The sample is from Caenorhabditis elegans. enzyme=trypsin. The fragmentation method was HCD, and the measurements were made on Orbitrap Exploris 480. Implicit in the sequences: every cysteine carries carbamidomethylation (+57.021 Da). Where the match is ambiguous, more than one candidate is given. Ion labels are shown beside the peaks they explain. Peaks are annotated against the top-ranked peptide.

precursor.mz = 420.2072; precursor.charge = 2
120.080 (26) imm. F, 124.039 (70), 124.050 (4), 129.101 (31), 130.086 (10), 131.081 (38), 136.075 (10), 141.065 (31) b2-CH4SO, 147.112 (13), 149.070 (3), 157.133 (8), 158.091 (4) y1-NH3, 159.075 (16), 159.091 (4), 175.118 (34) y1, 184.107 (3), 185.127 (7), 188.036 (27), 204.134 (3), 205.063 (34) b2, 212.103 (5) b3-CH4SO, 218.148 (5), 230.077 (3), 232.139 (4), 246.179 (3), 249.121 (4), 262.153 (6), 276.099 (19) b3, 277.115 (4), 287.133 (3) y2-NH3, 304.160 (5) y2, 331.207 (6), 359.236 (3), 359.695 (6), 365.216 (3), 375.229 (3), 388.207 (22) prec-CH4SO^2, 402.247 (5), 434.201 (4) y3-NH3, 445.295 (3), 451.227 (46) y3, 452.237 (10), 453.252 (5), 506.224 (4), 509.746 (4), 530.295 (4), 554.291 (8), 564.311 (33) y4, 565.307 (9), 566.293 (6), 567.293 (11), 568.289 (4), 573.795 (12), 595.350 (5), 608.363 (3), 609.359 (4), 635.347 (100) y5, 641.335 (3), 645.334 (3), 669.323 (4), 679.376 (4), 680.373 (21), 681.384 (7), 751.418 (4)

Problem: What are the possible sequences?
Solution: GM(ox)AIFER (prob. 0.99)

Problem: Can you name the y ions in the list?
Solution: y1, y2, y3, y4 and y5.

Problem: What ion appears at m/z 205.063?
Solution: The ion at m/z 205.063 is b2, corresponding to the first 2 residues (GM), charge 1+.